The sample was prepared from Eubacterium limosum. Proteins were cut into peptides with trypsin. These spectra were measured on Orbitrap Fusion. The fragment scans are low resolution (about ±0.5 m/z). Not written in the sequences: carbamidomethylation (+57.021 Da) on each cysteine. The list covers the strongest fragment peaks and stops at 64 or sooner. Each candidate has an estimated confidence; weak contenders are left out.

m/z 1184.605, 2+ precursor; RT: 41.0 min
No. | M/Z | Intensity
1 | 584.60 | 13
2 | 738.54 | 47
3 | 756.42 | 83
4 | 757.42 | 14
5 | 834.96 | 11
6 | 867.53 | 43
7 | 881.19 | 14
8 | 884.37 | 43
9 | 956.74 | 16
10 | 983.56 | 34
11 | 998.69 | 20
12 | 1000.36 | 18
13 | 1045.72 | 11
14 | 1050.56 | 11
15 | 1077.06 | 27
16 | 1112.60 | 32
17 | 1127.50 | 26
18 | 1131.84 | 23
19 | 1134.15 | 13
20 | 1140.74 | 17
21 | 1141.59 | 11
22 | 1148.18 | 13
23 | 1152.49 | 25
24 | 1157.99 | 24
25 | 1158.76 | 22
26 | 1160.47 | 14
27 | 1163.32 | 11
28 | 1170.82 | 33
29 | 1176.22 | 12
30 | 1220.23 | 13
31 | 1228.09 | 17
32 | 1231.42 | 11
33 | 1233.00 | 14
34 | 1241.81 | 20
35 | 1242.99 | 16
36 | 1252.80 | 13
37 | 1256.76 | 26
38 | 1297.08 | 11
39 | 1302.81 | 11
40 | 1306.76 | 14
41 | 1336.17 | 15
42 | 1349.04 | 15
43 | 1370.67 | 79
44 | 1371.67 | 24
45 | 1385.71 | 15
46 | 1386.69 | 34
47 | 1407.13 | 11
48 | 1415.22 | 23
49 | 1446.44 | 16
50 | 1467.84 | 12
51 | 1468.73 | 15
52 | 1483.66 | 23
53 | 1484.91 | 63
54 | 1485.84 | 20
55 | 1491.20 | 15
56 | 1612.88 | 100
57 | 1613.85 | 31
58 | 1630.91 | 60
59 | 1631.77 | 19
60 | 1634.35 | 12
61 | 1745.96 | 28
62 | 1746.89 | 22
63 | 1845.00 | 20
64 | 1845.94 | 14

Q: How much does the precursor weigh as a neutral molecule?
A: Mass (neutral) 2367.195 Da, computed as (m/z − 1.00728) × 2.

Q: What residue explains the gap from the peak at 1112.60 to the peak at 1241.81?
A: They sit 129.21 apart, and that matches glutamate (E) (residue mass 129.04).

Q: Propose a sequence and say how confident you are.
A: APQQVVDFIEEEVQPVLDANK
ID confidence: 99%

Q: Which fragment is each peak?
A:
mz,ion
756.42,y7
884.37,y8
983.56,y9
1112.60,y10
1241.81,y11
1370.67,y12
1483.66,y13
1630.91,y14
1745.96,y15
1845.00,y16
738.54,b7
998.69,b9
1127.50,b10
1256.76,b11
1385.71,b12
1484.91,b13
1612.88,b14
867.53,b8-H2O
1467.84,b13-NH3
757.42,y7 isotope
1242.99,y11 isotope
1371.67,y12 isotope
1485.84,b13 isotope
1613.85,b14 isotope
1631.77,y14 isotope
1746.89,y15 isotope
1845.94,y16 isotope

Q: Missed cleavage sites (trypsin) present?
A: No site was missed.

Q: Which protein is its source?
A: Adenylosuccinate lyase (purB, A0AAC9QVI5), residues 445 to 465.